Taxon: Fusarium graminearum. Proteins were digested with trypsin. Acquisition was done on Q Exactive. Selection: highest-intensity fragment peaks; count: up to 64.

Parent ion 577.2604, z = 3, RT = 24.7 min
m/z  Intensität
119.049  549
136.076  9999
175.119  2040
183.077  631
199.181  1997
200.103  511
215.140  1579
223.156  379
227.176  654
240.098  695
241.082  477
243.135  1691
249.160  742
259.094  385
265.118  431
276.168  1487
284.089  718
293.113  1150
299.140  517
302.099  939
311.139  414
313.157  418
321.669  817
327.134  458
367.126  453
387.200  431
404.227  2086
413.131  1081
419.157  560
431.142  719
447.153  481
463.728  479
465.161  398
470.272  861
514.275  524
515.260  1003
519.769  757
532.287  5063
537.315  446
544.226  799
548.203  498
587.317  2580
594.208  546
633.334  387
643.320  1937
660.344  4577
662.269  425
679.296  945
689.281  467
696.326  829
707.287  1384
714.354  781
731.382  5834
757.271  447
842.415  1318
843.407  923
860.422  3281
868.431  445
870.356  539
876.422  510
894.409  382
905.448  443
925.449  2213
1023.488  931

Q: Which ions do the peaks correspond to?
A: 175.12: y1+ +R; 276.17: y2+ +T; 404.23: y3+ +Q; 532.29: y4+ +Q; 660.34: y5+ +Q; 731.38: y6+ +A; 860.42: y7+ +E; 1023.49: y8+ +Y; 243.14: b2+ +IE; 544.23: b5+ +EGD; 707.29: b6+ +Y; 870.36: b7+ +Y; 387.20: y3-NH3+; 514.28: y4-H2O+; 515.26: y4-NH3+; 643.32: y5-NH3+; 321.67: y5-H2O++; 714.35: y6-NH3+; 842.42: y7-H2O+; 843.41: y7-NH3+; 689.28: b6-H2O+; 215.14: a2+; 679.30: a6+; 200.10: internal AQ; 241.08: internal EE-H2O; 259.09: internal EE; 265.12: internal YE-CO; 284.09: internal EGD-H2O; 293.11: internal YE; 299.14: internal YY-CO; 302.10: internal EGD; 327.13: internal YY; 431.14: internal EEGD; 465.16: internal EGDY; 136.08: imm Y

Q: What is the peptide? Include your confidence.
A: IEEGDYYEAQQQTR
Reliability: very high
Not ruled out: none